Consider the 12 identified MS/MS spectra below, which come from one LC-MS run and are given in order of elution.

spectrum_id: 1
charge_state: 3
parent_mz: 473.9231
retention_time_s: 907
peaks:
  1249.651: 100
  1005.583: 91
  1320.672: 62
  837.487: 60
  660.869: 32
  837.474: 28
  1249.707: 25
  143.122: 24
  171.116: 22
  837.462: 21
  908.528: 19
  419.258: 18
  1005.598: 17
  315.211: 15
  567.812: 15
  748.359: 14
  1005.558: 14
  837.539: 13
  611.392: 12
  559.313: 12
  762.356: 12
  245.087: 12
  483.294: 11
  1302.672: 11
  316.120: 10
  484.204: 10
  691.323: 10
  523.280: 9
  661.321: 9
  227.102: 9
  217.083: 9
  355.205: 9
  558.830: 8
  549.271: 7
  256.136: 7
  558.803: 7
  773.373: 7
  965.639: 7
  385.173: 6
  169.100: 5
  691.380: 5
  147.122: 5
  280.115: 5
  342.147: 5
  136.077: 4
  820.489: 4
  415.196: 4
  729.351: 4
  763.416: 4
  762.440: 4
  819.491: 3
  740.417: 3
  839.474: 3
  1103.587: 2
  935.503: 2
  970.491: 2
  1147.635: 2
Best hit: VADEPAPEKPAPAK, very high
PTMs: none; Bonds covered: 10 of 13; Neutral mass: 1418.747 Da
Peak identities: 315.211 is y3, 483.294 is y5, 611.392 is y6, 740.417 is y7, 837.487 is y8, 419.258 is y8++, 908.528 is y9, 1005.583 is y10, 567.812 is y11++, 1249.651 is y12, 1320.672 is y13, 660.869 is y13++, 171.116 is b2, 415.196 is b4, 819.491 is y8-H2O, 820.489 is y8-NH3, 558.803 is y11-H2O++, 559.313 is y11-NH3++, 1302.672 is y13-H2O, 143.122 is a2, 169.100 is int(PA), 227.102 is int(EP), 316.120 is int(ADE), 355.205 is int(PEK)

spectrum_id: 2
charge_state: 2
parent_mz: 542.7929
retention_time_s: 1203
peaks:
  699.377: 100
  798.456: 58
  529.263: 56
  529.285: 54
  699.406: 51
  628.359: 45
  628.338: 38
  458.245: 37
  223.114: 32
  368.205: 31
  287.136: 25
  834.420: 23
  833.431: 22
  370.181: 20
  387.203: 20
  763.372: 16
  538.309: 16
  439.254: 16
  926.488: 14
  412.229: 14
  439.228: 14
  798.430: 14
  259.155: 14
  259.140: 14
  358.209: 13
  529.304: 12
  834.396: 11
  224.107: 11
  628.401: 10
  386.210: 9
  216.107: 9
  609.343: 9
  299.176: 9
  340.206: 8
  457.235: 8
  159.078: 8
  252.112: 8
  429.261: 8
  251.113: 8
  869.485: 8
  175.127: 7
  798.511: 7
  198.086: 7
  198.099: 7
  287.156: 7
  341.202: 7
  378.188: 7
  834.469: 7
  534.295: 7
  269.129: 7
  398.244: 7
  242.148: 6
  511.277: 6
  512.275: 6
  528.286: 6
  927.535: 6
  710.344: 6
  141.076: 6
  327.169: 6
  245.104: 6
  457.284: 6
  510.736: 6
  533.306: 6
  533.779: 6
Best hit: GTGAVAVAAPDR, very high
PTMs: none; Bonds covered: 8 of 11; Neutral mass: 1083.571 Da
Peak identities: 387.203 is y3, 458.245 is y4, 529.263 is y5, 628.338 is y6, 699.377 is y7, 798.456 is y8, 869.485 is y9, 926.488 is y10, 159.078 is b2, 287.136 is b4, 386.210 is b5, 457.235 is b6, 370.181 is y3-NH3, 511.277 is y5-H2O, 198.086 is b3-H2O, 269.129 is b4-H2O, 368.205 is b5-H2O, 439.228 is b6-H2O, 538.309 is b7-H2O, 609.343 is b8-H2O, 259.140 is a4, 358.209 is a5, 533.779 is p-H2O++, 534.295 is p-NH3++, 242.148 is int(AVA), 299.176 is int(GAVA)

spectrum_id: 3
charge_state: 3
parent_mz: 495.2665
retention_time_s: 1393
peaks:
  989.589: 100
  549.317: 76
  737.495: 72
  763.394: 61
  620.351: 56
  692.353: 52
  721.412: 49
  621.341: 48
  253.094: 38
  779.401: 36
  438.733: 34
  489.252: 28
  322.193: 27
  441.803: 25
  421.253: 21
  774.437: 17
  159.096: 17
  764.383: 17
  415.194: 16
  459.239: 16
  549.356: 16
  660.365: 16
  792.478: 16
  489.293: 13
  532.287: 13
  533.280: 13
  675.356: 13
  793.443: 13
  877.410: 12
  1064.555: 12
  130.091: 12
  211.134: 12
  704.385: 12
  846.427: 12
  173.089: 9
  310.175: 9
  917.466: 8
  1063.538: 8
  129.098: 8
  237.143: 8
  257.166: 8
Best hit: AAVHANGAATAQVFR, high
PTMs: none; Bonds covered: 6 of 14; Neutral mass: 1482.778 Da
Peak identities: 322.193 is y2, 421.253 is y3, 211.134 is y3++, 549.317 is y4, 620.351 is y5, 721.412 is y6, 692.353 is b8, 763.394 is b9, 1063.538 is b12, 532.287 is b12++, 704.385 is y6-NH3, 774.437 is y7-H2O, 846.427 is b10-H2O, 917.466 is b11-H2O, 459.239 is b11-H2O++, 489.252 is p-H2O+++

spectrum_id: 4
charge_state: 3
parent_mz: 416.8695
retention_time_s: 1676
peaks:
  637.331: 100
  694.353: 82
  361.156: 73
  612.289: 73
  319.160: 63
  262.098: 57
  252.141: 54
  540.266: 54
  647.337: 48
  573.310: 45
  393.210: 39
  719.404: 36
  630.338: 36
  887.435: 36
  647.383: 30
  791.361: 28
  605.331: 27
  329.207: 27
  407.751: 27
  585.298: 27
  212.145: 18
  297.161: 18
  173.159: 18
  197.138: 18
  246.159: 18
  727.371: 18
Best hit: M[+15.9949]NVPPGPFM[+15.9949]AR, very high
PTMs: oxidation on M1 and oxidation on M9; Bonds covered: 8 of 10; Neutral mass: 1247.587 Da
Peak identities: 246.159 is y2, 393.210 is y3, 540.266 is y4, 637.331 is y5, 319.160 is y5++, 694.353 is y6, 791.361 is y7, 262.098 is b2, 361.156 is b3, 612.289 is b6, 630.338 is y6-CH4SO, 297.161 is b3-CH4SO, 252.141 is int(PPG)

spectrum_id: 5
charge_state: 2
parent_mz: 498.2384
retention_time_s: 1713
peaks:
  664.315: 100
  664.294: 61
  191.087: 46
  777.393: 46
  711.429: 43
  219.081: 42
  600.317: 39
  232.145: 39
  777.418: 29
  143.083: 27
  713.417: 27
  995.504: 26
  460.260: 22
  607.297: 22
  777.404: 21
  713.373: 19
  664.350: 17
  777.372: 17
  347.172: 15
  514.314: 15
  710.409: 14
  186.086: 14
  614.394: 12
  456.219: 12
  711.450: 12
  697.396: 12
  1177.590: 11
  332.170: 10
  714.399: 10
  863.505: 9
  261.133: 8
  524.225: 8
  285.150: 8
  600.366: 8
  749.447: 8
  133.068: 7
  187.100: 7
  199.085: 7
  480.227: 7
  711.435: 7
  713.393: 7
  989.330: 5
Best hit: SMIGM[+15.9949]IDGR, very high
PTMs: oxidation on M5; Bonds covered: 6 of 8; Neutral mass: 994.462 Da
Peak identities: 232.145 is y2, 347.172 is y3, 460.260 is y4, 607.297 is y5, 664.315 is y6, 777.393 is y7, 219.081 is b2, 332.170 is b3, 600.317 is y6-CH4SO, 191.087 is a2

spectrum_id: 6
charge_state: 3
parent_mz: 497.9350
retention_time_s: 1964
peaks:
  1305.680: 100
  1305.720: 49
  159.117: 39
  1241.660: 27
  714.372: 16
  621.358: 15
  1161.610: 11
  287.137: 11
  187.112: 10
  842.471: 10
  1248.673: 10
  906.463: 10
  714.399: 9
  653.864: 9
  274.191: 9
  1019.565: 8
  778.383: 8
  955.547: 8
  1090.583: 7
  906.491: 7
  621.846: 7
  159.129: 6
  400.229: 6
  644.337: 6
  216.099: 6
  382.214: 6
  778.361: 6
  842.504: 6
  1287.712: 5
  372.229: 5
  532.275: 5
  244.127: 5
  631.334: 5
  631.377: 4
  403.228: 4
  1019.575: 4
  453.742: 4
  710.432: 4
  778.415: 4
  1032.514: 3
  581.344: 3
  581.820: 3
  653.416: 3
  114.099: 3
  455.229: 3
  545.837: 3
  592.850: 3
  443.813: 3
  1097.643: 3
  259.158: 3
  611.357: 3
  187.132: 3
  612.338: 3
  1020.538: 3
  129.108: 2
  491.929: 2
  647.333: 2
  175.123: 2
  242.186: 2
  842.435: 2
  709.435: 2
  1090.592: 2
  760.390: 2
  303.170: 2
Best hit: SVGSAALKM[+15.9949]VEEVR, very high
PTMs: oxidation on M9; Bonds covered: 12 of 13; Neutral mass: 1490.783 Da
Peak identities: 175.123 is y1, 274.191 is y2, 403.228 is y3, 532.275 is y4, 631.334 is y5, 778.383 is y6, 906.463 is y7, 453.742 is y7++, 1019.565 is y8, 1090.592 is y9, 1161.610 is y10, 1248.673 is y11, 1305.680 is y12, 187.112 is b2, 244.127 is b3, 714.399 is b8, 714.372 is y6-CH4SO, 760.390 is y6-H2O, 842.471 is y7-CH4SO, 955.547 is y8-CH4SO, 1097.643 is y10-CH4SO, 1287.712 is y12-H2O, 644.337 is y12-H2O++, 455.229 is b6-H2O, 159.117 is a2, 491.929 is p-H2O+++, 216.099 is int(GSA), 242.186 is int(LK), 287.137 is int(GSAA)

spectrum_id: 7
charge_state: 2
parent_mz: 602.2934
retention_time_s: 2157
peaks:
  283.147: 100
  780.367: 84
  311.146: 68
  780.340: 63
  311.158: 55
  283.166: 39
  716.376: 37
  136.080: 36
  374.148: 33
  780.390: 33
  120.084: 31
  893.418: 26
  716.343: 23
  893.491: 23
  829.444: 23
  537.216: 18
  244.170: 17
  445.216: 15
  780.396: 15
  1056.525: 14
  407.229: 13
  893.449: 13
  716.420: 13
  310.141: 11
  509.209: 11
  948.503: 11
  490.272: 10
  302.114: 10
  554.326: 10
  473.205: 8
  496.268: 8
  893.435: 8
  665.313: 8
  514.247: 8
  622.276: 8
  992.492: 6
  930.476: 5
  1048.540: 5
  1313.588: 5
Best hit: FYLPEM[+15.9949]YPK, very high
PTMs: oxidation on M6; Bonds covered: 5 of 8; Neutral mass: 1202.572 Da
Peak identities: 244.170 is y2, 407.229 is y3, 780.367 is y6, 893.449 is y7, 1056.525 is y8, 311.146 is b2, 490.272 is y4-CH4SO, 665.313 is y5-H2O, 716.376 is y6-CH4SO, 120.084 is a1, 283.147 is a2, 374.148 is int(PEM[+15.9949]), 537.216 is int(PEM[+15.9949]Y), 136.080 is immonium Y

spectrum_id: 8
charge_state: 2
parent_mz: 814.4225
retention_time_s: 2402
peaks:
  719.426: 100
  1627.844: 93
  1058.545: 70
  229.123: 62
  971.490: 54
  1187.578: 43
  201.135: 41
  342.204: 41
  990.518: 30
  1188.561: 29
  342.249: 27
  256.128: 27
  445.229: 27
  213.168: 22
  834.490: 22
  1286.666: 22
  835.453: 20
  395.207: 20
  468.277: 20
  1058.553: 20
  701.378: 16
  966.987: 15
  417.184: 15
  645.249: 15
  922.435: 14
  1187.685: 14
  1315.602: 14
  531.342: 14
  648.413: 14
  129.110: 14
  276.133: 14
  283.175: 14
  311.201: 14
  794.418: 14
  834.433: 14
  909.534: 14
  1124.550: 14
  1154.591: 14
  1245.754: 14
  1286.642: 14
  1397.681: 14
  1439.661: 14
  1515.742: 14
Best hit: DLLVESHDAVFQVR, high
PTMs: none; Bonds covered: 7 of 13; Neutral mass: 1626.830 Da
Peak identities: 719.426 is y6, 834.433 is y7, 971.490 is y8, 1058.545 is y9, 1187.578 is y10, 1286.642 is y11, 229.123 is b2, 342.204 is b3, 794.418 is b7, 1627.844 is p

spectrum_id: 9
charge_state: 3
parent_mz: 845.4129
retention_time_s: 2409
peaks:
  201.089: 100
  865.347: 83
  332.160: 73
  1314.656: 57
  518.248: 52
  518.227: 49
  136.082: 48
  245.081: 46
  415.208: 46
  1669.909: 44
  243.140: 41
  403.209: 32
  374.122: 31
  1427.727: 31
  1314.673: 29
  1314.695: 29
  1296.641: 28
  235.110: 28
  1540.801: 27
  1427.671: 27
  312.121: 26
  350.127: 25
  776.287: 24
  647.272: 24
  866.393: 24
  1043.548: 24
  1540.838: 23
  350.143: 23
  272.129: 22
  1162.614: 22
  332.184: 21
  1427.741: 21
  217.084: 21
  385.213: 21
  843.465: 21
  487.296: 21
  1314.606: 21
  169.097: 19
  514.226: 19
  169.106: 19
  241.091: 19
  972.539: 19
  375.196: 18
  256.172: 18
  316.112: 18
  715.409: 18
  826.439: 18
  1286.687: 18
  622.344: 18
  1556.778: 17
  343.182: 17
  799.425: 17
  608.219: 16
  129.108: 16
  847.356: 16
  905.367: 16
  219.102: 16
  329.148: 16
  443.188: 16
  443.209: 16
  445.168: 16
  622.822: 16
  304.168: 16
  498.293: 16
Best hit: KTEKEVQEAEAAILEPAYADEEA, high
PTMs: none; Bonds covered: 10 of 22; Neutral mass: 2533.217 Da
Peak identities: 219.102 is y2, 865.347 is y8, 487.296 is b4, 715.409 is b6, 843.465 is b7, 972.539 is b8, 1043.548 is b9, 1314.656 is b12, 1427.741 is b13, 1540.838 is b14, 1669.909 is b15, 201.089 is y2-H2O, 445.168 is y4-H2O, 847.356 is y8-H2O, 826.439 is b7-NH3, 1296.641 is b12-H2O, 1286.687 is a12, 256.172 is int(AAI), 272.129 is int(AEA), 316.112 is int(ADE), 329.148 is int(QEA), 332.160 is int(PAY), 350.143 is int(YAD), 374.122 is int(DEE), 385.213 is int(EAAI), 403.209 is int(PAYA), 518.227 is int(PAYAD), 647.272 is int(PAYADE)

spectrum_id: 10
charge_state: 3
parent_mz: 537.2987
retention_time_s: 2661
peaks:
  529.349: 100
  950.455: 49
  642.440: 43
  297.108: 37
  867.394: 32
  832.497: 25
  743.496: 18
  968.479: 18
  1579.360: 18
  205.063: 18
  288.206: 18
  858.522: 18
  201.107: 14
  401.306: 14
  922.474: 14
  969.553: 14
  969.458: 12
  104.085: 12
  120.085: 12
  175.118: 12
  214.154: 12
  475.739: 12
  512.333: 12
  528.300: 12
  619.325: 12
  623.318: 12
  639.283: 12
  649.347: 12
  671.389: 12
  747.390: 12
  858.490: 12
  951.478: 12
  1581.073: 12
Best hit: VPEPTVDETIQILR, high
PTMs: none; Bonds covered: 7 of 13; Neutral mass: 1608.874 Da
Peak identities: 175.118 is y1, 288.206 is y2, 401.306 is y3, 529.349 is y4, 642.440 is y5, 743.496 is y6, 623.318 is b6, 867.394 is b8, 968.479 is b9, 512.333 is y4-NH3, 969.553 is y8-H2O, 747.390 is y13-NH3++, 950.455 is b9-H2O

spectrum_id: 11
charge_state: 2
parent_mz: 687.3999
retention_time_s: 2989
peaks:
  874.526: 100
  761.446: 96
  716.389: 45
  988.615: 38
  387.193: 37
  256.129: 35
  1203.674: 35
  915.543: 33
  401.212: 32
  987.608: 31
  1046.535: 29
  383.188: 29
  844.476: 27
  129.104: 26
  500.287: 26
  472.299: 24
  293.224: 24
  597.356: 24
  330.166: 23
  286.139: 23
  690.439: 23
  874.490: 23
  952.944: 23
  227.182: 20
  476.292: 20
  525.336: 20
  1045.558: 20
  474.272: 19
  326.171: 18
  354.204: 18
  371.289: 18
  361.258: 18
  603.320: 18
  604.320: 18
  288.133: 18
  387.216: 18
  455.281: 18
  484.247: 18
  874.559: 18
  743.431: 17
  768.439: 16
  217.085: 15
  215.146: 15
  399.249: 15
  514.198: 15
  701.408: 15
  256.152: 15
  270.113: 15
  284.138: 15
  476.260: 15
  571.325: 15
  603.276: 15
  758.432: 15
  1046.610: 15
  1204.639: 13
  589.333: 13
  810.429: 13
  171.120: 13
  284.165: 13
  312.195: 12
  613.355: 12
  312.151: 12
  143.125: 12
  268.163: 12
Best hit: VADTLLATIDTLK, very high
PTMs: none; Bonds covered: 8 of 12; Neutral mass: 1372.785 Da
Peak identities: 361.258 is y3, 476.260 is y4, 589.333 is y5, 761.446 is y7, 874.526 is y8, 987.608 is y9, 1203.674 is y11, 171.120 is b2, 286.139 is b3, 387.193 is b4, 500.287 is b5, 613.355 is b6, 129.104 is y1-H2O, 571.325 is y5-H2O, 743.431 is y7-H2O, 312.151 is int(DTL-H2O), 330.166 is int(DTL), 988.615 is y9 iso1

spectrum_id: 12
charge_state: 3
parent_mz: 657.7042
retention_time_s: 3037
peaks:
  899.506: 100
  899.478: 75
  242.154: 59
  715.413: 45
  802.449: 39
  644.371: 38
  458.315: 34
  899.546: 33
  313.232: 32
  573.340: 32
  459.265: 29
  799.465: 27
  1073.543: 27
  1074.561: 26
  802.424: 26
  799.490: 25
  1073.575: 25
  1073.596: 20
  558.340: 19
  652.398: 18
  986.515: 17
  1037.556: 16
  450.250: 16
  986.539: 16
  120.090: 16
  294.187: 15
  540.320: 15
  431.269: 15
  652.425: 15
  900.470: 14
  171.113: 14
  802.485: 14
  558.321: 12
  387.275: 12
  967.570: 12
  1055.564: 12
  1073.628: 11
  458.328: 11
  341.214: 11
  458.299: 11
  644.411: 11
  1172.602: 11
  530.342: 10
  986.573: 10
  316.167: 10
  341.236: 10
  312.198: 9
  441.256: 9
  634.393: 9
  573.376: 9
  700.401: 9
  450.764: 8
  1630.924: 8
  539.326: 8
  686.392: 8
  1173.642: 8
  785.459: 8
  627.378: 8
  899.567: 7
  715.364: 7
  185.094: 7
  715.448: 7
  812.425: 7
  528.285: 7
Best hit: IGAVPTLFVSSPSAADAVLR, very high
PTMs: none; Bonds covered: 15 of 19; Neutral mass: 1970.091 Da
Peak identities: 387.275 is y3, 458.315 is y4, 573.340 is y5, 644.371 is y6, 715.413 is y7, 802.449 is y8, 899.506 is y9, 450.250 is y9++, 986.515 is y10, 1073.543 is y11, 1172.602 is y12, 1630.924 is y16, 171.113 is b2, 242.154 is b3, 341.214 is b4, 539.326 is b6, 652.398 is b7, 799.465 is b8, 441.256 is y9-H2O++, 1055.564 is y11-H2O, 528.285 is y11-H2O++, 634.393 is b7-H2O, 967.570 is b10-H2O, 185.094 is int(SP), 294.187 is int(PTL-H2O), 312.198 is int(PTL), 459.265 is int(PTLF)

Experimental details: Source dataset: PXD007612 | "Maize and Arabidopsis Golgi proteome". Species in the dataset: Arabidopsis thaliana and Zea mays. The study compares the proteomes of ER and Golgi membranes isolated by flotation centrifugation from etiolated maize coleoptiles and young Arabidopsis leaves, focusing on cell wall synthesis enzymes. Maize Golgi membranes were further separated by free-flow electrophoresis into fractions to examine how the proteins are distributed across them. Digestion of the proteins employed trypsin. MS instrument: TripleTOF 5600.